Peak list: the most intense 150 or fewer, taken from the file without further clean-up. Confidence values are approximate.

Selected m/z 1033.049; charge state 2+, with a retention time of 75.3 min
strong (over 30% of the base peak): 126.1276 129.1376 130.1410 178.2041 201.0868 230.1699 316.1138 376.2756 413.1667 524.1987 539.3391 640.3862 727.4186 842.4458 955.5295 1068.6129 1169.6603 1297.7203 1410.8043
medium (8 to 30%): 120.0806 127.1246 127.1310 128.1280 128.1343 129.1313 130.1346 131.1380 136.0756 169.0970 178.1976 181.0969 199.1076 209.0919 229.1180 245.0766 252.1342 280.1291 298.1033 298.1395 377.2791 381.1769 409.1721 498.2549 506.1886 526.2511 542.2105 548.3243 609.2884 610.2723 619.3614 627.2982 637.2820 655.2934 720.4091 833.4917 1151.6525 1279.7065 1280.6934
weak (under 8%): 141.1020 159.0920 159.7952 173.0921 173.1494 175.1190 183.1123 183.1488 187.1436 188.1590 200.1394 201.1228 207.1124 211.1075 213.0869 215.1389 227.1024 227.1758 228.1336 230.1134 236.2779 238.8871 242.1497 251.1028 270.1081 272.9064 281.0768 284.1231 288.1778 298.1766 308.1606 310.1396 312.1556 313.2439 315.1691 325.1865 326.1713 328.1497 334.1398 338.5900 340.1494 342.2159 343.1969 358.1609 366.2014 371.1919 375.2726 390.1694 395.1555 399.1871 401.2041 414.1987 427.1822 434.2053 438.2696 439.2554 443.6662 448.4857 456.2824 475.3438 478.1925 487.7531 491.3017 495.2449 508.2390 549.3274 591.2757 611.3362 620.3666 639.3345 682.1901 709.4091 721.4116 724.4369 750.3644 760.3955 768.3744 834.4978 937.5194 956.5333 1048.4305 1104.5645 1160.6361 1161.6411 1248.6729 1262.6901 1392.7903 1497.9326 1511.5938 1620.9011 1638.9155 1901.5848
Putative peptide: EPAEDILQTLLDSTYK(+229.16)
Est. probability: 99%
Formula: C89[13C]4H150N19[15N]O32 | Share of listed intensity explained: 73% | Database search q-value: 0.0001 | Protein match: Lanosterol 14-alpha demethylase (Cyp51a1, Q8K0C4) | Residues: 276-291 | Protein's organism: Mus musculus
Interpreted peaks: 376.2756 [y1 +K(+229.16)] | 539.3391 [y2 +Y] | 640.3862 [y3 +T] | 727.4186 [y4 +S] | 842.4458 [y5 +D] | 955.5295 [y6 +L] | 1068.6129 [y7 +L] | 1169.6603 [y8 +T] | 1297.7203 [y9 +Q] | 1410.8043 [y10 +L] | 1638.9155 [y12 +DI] | 227.1024 [b2 +EP] | 298.1395 [b3 +A] | 427.1822 [b4 +E] | 542.2105 [b5 +D] | 655.2934 [b6 +I] | 768.3744 [b7 +L] | 709.4091 [y4-H2O] | 937.5194 [y6-H2O] | 1151.6525 [y8-H2O] | 1279.7065 [y9-H2O] | 1280.6934 [y9-NH3] | 1392.7903 [y10-H2O] | 1620.9011 [y12-H2O] | 209.0919 [b2-H2O] | 280.1291 [b3-H2O] | 409.1721 [b4-H2O] | 524.1987 [b5-H2O] | 637.2820 [b6-H2O] | 750.3644 [b7-H2O] | 199.1076 [a2] | 399.1871 [a4] | 627.2982 [a6] | 141.1020 [int PA-CO] | 169.0970 [int PA] | 173.0921 [int AE-CO] | 187.1436 [int TL-CO] | 201.0868 [int AE] | 201.1228 [int DI-CO] | 215.1389 [int TL] | 227.1758 [int IL] | 229.1180 [int DI] | 230.1134 [int QT] | 242.1497 [int LQ] | 245.0766 [int ED] | 298.1033 [int AED-H2O] | 316.1138 [int AED] | 325.1865 [int LQT-H2O] | 340.1494 [int EDI-H2O] | 343.1969 [int LQT] | 358.1609 [int EDI] | 413.1667 [int PAED] | 456.2824 [int ILQT] | 526.2511 [int PAEDI] | 639.3345 [int PAEDIL] | 136.0756 [imm(Y)] | 230.1699 [whole tag] | 126.1276 [reporter ion] | 127.1246 [reporter ion] | 127.1310 [reporter ion] | 128.1280 [reporter ion] | 128.1343 [reporter ion] | 129.1313 [reporter ion] | 129.1376 [reporter ion] | 130.1346 [reporter ion] | 130.1410 [reporter ion] | 131.1380 [reporter ion] | 377.2791 [y1 isotope] | 956.5333 [y6 isotope]

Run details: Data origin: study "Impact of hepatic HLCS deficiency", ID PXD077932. Sampled organism(s): Mus musculus. Recorded for this sample: run type: fraction series; material: liver; genotype: Hlcs floxed; time: 24 h fasted; tmt mix: eGFP-injected control and iCre-injected Hlcs liver knockout; fraction: 2. Proteins were subjected to digestion with trypsin. Fragmentation was carried out by HCD, with Orbitrap Fusion Lumos as the instrument.